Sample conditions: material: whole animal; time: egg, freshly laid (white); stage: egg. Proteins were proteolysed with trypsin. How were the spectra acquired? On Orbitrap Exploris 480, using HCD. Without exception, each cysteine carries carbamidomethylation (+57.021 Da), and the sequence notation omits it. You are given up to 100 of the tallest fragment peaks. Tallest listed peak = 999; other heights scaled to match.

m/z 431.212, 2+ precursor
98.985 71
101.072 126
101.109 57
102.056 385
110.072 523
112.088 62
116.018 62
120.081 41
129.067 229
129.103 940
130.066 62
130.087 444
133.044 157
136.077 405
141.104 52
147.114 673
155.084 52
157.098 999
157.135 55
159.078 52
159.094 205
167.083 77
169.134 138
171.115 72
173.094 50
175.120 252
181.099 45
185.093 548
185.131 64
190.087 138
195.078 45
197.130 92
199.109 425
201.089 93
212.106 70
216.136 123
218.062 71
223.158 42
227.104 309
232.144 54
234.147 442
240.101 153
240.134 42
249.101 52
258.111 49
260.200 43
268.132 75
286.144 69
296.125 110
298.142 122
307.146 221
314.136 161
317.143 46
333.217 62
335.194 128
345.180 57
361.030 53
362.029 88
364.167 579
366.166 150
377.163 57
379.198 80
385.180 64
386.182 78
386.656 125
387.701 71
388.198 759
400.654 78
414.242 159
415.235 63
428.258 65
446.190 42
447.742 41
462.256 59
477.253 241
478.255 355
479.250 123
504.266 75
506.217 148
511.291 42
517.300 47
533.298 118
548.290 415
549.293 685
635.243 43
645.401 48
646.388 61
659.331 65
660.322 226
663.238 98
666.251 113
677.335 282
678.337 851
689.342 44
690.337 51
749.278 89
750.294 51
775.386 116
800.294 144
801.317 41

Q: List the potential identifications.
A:
1) SPEAIGCK | secure

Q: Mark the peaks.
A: 101.109 imm K, 102.056 imm E, 129.103 y1-H2O+, 130.087 y1-NH3+, 133.044 imm C(cam), 147.114 y1+, 157.098 a2+, 167.083 b2-H2O+, 185.093 b2+, 286.144 a3+, 296.125 b3-H2O+, 298.142 internal PEA, 307.146 y2+, 314.136 b3+, 364.167 y3+, 387.701 y7++, 477.253 y4+, 548.290 y5+, 677.335 y6+

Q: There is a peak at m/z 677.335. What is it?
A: m/z 677.335 is y6+: the last 6 residues (EAIGCK), charge 1+.